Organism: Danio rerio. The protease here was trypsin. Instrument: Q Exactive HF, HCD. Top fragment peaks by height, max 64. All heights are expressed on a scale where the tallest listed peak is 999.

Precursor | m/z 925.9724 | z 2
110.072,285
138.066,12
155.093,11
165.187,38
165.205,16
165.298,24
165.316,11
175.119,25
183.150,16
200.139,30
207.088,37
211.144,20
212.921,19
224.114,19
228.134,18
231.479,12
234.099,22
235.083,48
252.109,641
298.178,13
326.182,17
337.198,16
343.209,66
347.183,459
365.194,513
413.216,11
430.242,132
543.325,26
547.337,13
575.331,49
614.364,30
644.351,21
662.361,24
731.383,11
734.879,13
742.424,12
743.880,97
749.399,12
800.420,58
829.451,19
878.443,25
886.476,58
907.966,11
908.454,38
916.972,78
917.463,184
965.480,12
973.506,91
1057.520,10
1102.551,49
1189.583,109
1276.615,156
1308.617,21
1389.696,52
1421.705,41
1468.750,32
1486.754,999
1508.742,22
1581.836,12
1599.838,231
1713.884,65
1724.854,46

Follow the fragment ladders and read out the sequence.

Precursor record: m/z 925.9724 | charge 2+ | neutral mass 1849.930 Da.

Take water plus a proton (19.018) as the start and read the y series from the C-terminus:
y1 175.119: +156.101 = R
y3 343.209: +168.090 = a gap, perhaps A + P
y4 430.242: +87.033 = S
y5 543.325: +113.083 = L/I
y6 614.364: +71.039 = A
y7 742.424: +128.060 = Q
y8 829.451: +87.027 = S
y9 886.476: +57.025 = G
y10 973.506: +87.030 = S
y11 1102.551: +129.045 = E
y12 1189.583: +87.032 = S
y13 1276.615: +87.032 = S
y14 1389.696: +113.081 = L/I
y15 1486.754: +97.058 = P
y16 1599.838: +113.084 = L/I
y17 1713.884: +114.046 = N
Mass difference, last y ion to MH+: 137.05 = H

b series from the N-terminal end, starting value H+ (1.007):
b2 252.109: +251.102 = a gap, perhaps H + N
b3 365.194: +113.085 = L/I
b5 575.331: +210.137 = a gap, perhaps L/I + P
b6 662.361: +87.030 = S
b7 749.399: +87.038 = S
b8 878.443: +129.044 = E
b9 965.480: +87.037 = S
b ion 1308.617: +343.137 = a gap (residues unknown)
b ion 1421.705: +113.088 = L/I
b ion 1508.742: +87.037 = S
Last b ion to whole peptide (MH+, less water): 324.18 = a gap (residues unknown)

These steps get as far as HNLPLSSESGSQALS[168.090]R, leaving the gaps open. Each L may be isoleucine.

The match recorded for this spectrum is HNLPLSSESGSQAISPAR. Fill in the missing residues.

PA weighs 168.090, for the gap of 168.090.
Peptide mass: 1849.928 Da (calculated).

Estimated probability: 0.99
Peaks accounted for: {"110.072": "immonium H", "175.119": "y1", "183.150": "internal-LP-28", "200.139": "internal-NL-28", "211.144": "internal-LP", "224.114": "a2", "228.134": "internal-NL", "234.099": "b2-18", "235.083": "b2-17", "252.109": "b2", "298.178": "internal-PLS", "326.182": "y3-17", "337.198": "a3", "343.209": "y3", "347.183": "b3-18", "365.194": "b3", "413.216": "y4-17", "430.242": "y4", "543.325": "y5", "547.337": "a5", "575.331": "b5", "614.364": "y6", "644.351": "b6-18", "662.361": "b6", "731.383": "b7-18", "734.879": "y15-18^2", "742.424": "y7", "743.880": "y15^2", "749.399": "b7", "800.420": "y16^2", "829.451": "y8", "878.443": "b8", "886.476": "y9", "916.972": "precursor-18^2", "917.463": "precursor-17^2", "965.480": "b9", "973.506": "y10", "1102.551": "y11", "1189.583": "y12", "1276.615": "y13", "1308.617": "b13", "1389.696": "y14", "1421.705": "b14", "1468.750": "y15-18", "1486.754": "y15", "1508.742": "b15", "1581.836": "y16-18", "1599.838": "y16", "1713.884": "y17"}